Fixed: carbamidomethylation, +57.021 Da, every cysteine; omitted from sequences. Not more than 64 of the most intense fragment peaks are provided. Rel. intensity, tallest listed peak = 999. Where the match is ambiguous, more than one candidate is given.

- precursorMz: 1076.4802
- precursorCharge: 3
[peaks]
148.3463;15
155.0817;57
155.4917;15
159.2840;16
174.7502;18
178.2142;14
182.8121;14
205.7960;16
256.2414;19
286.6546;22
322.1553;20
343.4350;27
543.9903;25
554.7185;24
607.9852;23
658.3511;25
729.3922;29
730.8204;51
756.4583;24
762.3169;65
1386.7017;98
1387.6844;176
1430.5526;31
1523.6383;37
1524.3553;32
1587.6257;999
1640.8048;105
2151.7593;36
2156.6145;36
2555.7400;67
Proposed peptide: FPPLGGGGGIGYEANPGVPPATM(ox)SGSMMGSDM(ox)R - 25% or FPPLGGGGGIGYEANPGVPPATMSGSM(ox)MGSDM(ox)R - 15% or FPPLGGGGGIGYEANPGVPPATMSGSMM(ox)GSDM(ox)R - 15% or other - 45%
Measured neutral mass: 3226.419 Da
What each peak is (best match):
ion	m/z
y2 +M(ox)R	322.16
y15	1587.63
b15	1387.68
b18 +PGV	1640.80
y15-64	1523.64
int. PG	155.08

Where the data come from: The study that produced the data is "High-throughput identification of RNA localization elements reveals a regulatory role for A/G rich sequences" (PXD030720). Organism of origin: Mus musculus. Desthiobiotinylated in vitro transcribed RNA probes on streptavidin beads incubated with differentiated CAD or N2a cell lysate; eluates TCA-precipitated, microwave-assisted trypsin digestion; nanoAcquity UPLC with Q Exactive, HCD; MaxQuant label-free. Sample conditions: material: RNA pull-down eluate from differentiated neuronal cell lysate; extract: desthiobiotinylated RNA affinity purification. The protease used was trypsin. These spectra were measured on Q Exactive HF. Fragment m/z values are singly charged equivalents where a charge could be assigned, and as recorded otherwise.